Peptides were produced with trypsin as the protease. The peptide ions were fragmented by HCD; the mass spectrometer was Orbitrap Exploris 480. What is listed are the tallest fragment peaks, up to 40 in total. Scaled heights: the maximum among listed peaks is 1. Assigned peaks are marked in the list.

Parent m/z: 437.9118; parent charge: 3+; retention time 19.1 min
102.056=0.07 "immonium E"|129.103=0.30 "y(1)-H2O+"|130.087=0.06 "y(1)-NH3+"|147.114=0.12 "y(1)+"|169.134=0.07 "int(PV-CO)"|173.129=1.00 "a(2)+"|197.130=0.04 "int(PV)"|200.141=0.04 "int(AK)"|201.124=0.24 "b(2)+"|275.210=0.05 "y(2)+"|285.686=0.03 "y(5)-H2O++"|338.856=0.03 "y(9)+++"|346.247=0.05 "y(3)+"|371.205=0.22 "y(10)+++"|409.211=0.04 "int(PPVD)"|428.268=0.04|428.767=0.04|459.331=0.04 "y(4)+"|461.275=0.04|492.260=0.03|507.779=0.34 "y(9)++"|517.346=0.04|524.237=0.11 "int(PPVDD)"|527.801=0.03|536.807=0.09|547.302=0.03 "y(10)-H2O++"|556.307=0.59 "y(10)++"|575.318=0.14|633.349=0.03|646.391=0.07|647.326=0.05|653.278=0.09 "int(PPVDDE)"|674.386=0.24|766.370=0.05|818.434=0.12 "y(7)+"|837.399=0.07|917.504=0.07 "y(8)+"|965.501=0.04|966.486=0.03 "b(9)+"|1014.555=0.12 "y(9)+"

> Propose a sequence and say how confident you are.
1. SLPPVDDELAKK (0.99)